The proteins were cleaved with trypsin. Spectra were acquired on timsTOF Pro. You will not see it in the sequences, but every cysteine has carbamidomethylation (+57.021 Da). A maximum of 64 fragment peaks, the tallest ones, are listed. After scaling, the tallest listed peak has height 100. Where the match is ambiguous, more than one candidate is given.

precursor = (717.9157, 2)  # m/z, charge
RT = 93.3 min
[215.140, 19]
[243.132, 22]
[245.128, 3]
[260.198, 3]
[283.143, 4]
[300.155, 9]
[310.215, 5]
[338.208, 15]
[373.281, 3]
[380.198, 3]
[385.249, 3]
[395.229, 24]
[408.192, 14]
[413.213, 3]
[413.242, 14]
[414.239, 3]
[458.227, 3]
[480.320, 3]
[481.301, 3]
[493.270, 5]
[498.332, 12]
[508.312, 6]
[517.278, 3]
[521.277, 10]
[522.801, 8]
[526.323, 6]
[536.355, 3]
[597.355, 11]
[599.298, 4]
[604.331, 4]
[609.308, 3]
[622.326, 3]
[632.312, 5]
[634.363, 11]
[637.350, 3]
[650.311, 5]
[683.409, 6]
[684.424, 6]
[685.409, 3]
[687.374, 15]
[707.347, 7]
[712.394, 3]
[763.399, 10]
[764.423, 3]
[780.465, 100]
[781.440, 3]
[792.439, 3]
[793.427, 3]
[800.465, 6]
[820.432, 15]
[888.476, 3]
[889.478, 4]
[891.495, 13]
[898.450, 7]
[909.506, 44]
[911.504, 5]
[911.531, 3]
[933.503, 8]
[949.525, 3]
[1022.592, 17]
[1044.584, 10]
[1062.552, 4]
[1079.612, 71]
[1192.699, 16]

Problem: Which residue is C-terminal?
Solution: K = lysine.

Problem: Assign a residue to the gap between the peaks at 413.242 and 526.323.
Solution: The distance between the peaks is 113.081, which fits the residue mass of leucine or isoleucine (L/I), 113.084.

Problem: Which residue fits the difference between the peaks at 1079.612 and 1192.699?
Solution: The residue mass of leucine or isoleucine (L/I) is 113.084, which matches the gap of 113.087.

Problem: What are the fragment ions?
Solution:
ion	m/z
y6	780.465
y9	1079.612
y7	909.506
b4-H2O	395.229
b2	243.132
a2	215.140
y8	1022.592
y10	1192.699
b3-H2O	338.208
internal PFY	408.192
b4	413.242
y7-H2O	891.495
a5	498.332
internal PFYLL	634.363
internal PFYL	521.277
internal GLE	300.155
b5	526.323
y5	683.409
b5-H2O	508.312
b9	1062.552
y2	260.198
internal PF	245.128
b6-H2O	637.350
y3	373.281

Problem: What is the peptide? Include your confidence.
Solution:
1. ELLGLEPFYLLK | 99%

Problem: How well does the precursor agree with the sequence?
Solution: The mass error is -0.1 ppm, as the calculated m/z is 717.9158.

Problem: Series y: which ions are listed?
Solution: y2, y3, y5, y6, y7, y8, y9 and y10.

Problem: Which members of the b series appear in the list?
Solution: b2, b4, b5 and b9.

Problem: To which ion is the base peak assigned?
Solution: m/z 780.465 is y6: the last 6 residues (PFYLLK), charge 1+.